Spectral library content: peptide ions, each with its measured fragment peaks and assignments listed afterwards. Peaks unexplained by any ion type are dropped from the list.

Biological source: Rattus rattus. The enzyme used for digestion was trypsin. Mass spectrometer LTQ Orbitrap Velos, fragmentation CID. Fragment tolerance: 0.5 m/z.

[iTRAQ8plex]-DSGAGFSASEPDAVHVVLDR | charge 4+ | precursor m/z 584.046
669.1 Th / 1.00 (y12²⁺)
748.2 Th / 0.70 (y14²⁺)
420.6 Th / 0.48 (b6²⁺ or b1)
692.4 Th / 0.41 (b5)
704.6 Th / 0.38 (y13²⁺ or b12-H2O²⁺)
738.7 Th / 0.34 (y6)
839.6 Th / 0.21 (b6)
625.5 Th / 0.18 (y11²⁺)
616.6 Th / 0.18 (y11-H2O²⁺)
739.6 Th / 0.16 (y6 M+1)
695.6 Th / 0.14 (y13-H2O²⁺)
548.3 Th / 0.11 (y15³⁺)
693.4 Th / 0.10 (b5 M+1)
598.5 Th / 0.10 (b10-H2O²⁺)
502.4 Th / 0.10 (y4)
601.4 Th / 0.07 (y5)
Est. probability: 99%